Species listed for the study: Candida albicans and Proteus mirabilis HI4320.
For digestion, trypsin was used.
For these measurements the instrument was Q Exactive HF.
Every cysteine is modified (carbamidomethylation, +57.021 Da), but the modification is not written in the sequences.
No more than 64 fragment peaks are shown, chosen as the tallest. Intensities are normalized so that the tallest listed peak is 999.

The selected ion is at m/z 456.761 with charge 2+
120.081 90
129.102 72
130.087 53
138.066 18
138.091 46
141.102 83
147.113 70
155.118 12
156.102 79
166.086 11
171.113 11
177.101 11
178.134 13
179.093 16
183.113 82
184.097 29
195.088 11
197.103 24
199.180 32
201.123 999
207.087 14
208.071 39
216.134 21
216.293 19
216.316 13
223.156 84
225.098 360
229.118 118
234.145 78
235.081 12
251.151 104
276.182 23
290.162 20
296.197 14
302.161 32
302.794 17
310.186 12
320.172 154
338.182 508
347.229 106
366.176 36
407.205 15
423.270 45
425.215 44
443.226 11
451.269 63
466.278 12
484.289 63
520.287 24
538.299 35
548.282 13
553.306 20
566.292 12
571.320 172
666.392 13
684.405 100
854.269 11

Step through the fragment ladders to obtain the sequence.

Neutral precursor mass: 911.507 Da, from m/z 456.761 at charge 2+.

y ladder from the C-terminus, baseline water + proton = 19.018:
y1 147.113: +128.095 = K
y2 234.145: +87.032 = S
y3 347.229: +113.084 = L/I
y4 484.289: +137.060 = H
y5 571.320: +87.031 = S
y6 684.405: +113.085 = L/I
Last y -> MH+ (whole peptide): 228.11 = tentatively D + L/I, or E + V, or M + P, order unknown

b ions, from the N-terminus, starting at a proton (1.007):
b2 229.118: +228.111 = tentatively D + L/I, or E + V, or M + P, order unknown
b? 566.292: +337.174 = a gap, not read here
Remaining mass between the last b ion and MH+ - H2O: 328.21 = a gap, not read here

So far the sequence reads <gap 228.111>LSHLSK, with masses in place of the unread parts. L stands for leucine or isoleucine, which have the same mass.

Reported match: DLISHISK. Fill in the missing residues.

DL weighs 228.111, for the gap of 228.111.
Peptide mass: 911.508 Da (calculated).

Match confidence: firm
Assigned peaks:
mz,ion
129.102,y1-H2O
130.087,y1-NH3
147.113,y1
197.103,internal SH-CO
201.123,a2
207.087,internal SH-H2O
216.134,y2-H2O
223.156,internal HI-CO
225.098,internal SH
229.118,b2
234.145,y2
251.151,internal HI
320.172,internal ISH-H2O
338.182,internal ISH
347.229,y3
425.215,internal SHIS
451.269,internal LISH
466.278,y4-H2O
484.289,y4
538.299,a5
548.282,b5-H2O
553.306,y5-H2O
566.292,b5
571.320,y5
666.392,y6-H2O
684.405,y6